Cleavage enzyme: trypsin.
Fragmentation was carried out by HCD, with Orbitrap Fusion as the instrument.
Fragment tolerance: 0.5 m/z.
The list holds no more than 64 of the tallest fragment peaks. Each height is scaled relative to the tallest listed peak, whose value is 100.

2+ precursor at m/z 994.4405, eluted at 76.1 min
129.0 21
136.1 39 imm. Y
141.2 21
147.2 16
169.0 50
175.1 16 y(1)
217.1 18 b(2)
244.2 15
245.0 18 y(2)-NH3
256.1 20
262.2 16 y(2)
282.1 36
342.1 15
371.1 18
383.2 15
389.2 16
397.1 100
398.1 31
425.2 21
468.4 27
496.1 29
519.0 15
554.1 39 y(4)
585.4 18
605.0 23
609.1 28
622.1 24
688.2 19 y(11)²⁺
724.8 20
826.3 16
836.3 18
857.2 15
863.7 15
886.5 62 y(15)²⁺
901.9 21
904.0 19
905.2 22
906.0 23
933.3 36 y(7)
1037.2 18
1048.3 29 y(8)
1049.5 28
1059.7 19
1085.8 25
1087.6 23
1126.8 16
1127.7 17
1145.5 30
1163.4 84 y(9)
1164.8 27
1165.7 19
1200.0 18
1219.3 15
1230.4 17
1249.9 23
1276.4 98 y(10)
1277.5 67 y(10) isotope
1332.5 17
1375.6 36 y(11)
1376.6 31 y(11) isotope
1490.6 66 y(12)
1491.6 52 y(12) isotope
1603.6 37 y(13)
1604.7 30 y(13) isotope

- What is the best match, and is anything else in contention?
  SEPALDVIDDYSEYESR [0.99]

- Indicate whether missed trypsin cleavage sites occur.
  No, none.

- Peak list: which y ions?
  y1, y2, y4, y7, y8, y9, y10, y11, y12, y13 and y15.

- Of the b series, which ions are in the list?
  b2.